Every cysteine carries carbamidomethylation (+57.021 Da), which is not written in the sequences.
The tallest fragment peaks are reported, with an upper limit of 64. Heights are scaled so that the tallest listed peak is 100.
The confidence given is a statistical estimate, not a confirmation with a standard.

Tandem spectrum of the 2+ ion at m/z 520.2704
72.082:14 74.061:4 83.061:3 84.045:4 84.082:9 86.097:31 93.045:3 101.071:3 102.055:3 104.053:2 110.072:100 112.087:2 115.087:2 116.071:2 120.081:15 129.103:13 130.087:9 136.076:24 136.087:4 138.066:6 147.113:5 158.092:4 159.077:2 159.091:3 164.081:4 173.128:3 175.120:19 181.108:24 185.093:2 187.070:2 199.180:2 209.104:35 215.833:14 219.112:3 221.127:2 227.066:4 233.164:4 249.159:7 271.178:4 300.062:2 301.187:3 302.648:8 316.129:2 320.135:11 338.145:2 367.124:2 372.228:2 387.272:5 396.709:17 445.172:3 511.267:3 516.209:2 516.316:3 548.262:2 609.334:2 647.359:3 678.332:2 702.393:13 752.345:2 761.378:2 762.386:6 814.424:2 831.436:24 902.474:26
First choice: HAEWEVLR
Chance of being right: 0.99
Molecular formula: C47H70N14O13 | Error: +1.5 ppm | Explained intensity: 62% | Cleavages seen: 7 of 7 | Protein's organism: Echinococcus multilocularis | Neutral mass: 1038.526 Da
Peak assignments: 175.120 (y1), 387.272 (y3), 516.316 (y4), 702.393 (y5), 831.436 (y6), 902.474 (y7), 209.104 (b2), 338.145 (b3), 752.345 (b6), 158.092 (y1-NH3), 271.178 (y2-NH3), 320.135 (b3-H2O), 181.108 (a2), 511.267 (precursor-H2O 2+), 316.129 (internal-EW), 445.172 (internal-EWE), 516.209 (internal-AEWE), 72.082 (imm V), 84.045 (imm E-H2O), 86.097 (imm L/I), 102.055 (imm E), 110.072 (imm H), 112.087 (imm R-NH3), 159.091 (imm W)

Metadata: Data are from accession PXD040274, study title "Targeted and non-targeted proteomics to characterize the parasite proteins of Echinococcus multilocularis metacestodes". The origin of the sample is Echinococcus multilocularis. Sample conditions: material: metacestode vesicle tissue; method: nanoLC C18, Q Exactive, data-dependent label-free. Protein cleavage by trypsin. Fragmentation: HCD.